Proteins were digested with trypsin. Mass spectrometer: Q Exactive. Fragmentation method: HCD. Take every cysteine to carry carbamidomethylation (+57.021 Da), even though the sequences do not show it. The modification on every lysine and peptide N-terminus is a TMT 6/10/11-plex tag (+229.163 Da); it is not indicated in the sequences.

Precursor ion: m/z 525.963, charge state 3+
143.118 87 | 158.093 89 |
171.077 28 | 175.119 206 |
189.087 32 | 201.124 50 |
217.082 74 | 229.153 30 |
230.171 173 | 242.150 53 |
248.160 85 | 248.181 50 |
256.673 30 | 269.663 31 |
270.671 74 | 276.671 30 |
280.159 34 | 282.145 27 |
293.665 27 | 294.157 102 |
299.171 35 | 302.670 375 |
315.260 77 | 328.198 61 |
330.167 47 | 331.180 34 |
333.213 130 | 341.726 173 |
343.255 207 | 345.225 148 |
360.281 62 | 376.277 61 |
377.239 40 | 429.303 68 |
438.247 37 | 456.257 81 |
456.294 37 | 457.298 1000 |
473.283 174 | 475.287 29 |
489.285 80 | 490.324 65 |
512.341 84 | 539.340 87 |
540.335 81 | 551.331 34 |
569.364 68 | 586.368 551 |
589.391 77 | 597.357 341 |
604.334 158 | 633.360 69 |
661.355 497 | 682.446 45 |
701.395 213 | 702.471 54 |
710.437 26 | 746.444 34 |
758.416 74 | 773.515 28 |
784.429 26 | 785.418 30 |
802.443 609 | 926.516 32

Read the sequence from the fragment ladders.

The uncharged mass of the precursor at m/z 525.963 (3+) is 1574.867 Da.

The y series goes from the C-terminus, and its starting value is water plus a proton (19.018):
y1 175.119: +156.101 = R
y3 345.225: +170.106 = a gap that may be A + V, or G + L/I (this step gives no order)
y4 473.283: +128.058 = Q
y5 586.368: +113.085 = L/I
y6 701.395: +115.027 = D
y7 802.443: +101.048 = T
MH+ minus the last y ion: 773.43 = a stretch that the mass alone does not identify

b ladder (N-terminus first), start = proton (1.007):
b1 343.255: +342.248 = L/I with the terminal +229.16
b2 457.298: +114.043 = N
b3 604.334: +147.036 = M(+15.99)
b4 661.355: +57.021 = G

Across the two ladders, b 661.355 to the complement of y 802.443: 113.08 = L/I

That gives LNM(+15.99)GLTDLQ(170.106 Da)R; these steps do not settle the rest. I and L are not distinguished.

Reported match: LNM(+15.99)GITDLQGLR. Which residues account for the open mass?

170.106: GL, 170.106 by calculation
The peptide's calculated mass is 1574.865 Da.

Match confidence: high
Interpreted peaks:
y1-NH3 158.093
y1 175.119
internal-TD-CO 189.087
internal-TD 217.082
cleaved tag 230.171
internal-LQ 242.150
internal-LQG 299.171
a1 315.260
y3-NH3 328.198
internal-ITD 330.167
b1 343.255
y3 345.225
a2 429.303
y4-NH3 456.257
b2 457.298
y4 473.283
b3-CH4SO 540.335
y5 586.368
b4-CH4SO 597.357
b3 604.334
a4 633.360
b4 661.355
y6 701.395
b5-CH4SO 710.437
y7-H2O 784.429
y7-NH3 785.418
y7 802.443
b7-CH4SO 926.516